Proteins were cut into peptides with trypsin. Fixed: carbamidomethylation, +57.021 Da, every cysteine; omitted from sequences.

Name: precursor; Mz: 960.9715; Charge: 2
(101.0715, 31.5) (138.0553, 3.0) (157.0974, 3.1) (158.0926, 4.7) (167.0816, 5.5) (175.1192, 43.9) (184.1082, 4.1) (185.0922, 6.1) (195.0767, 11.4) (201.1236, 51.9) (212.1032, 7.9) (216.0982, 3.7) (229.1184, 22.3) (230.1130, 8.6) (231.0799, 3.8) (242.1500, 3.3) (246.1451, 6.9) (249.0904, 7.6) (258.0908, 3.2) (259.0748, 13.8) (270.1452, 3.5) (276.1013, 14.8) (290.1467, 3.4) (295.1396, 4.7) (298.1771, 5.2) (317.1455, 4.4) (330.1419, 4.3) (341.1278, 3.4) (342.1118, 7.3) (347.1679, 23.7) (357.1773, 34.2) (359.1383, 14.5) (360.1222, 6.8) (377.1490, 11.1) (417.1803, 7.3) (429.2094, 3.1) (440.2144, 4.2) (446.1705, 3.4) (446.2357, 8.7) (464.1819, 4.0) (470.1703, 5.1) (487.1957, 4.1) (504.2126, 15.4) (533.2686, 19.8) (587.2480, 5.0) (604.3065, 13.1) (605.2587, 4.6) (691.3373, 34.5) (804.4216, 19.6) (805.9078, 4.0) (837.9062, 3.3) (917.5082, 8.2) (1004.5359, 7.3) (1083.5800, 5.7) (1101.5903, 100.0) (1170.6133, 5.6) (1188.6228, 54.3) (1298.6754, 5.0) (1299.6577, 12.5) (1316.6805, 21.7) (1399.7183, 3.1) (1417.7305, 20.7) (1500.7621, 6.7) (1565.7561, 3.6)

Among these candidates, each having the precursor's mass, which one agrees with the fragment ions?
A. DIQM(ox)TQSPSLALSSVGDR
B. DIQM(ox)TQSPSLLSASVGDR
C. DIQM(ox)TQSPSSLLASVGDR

B - DIQM(ox)TQSPSLLSASVGDR.

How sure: 99%
Assignments:
101.07,immonium Q
157.10,int. VG
158.09,y1-NH3
167.08,int. SP-H2O
175.12,y1
185.09,int. SP
201.12,a2
212.10,int. TQ-H2O
216.10,int. QS
229.12,b2
230.11,int. TQ
231.08,int. M(ox)T-H2O
242.15,int. IQ
249.09,int. M(ox)T
276.10,int. QM(ox)
290.15,y2
298.18,int. PSL
317.15,int. TQS
330.14,y3-NH3
347.17,y3
357.18,b3
359.14,int. QM(ox)T-H2O
377.15,int. QM(ox)T
429.21,y4-NH3
440.21,b4-CH4SO
446.24,y4
464.18,int. M(ox)TQS
504.21,b4
533.27,y5
587.25,b5-H2O
604.31,y6
605.26,b5
691.34,y7
804.42,y8
837.91,y16-H2O++
917.51,y9
1004.54,y10
1083.58,y11-H2O
1101.59,y11
1170.61,y12-H2O
1188.62,y12
1298.68,y13-H2O
1299.66,y13-NH3
1316.68,y13
1399.72,y14-H2O
1417.73,y14
1500.76,y15-CH4SO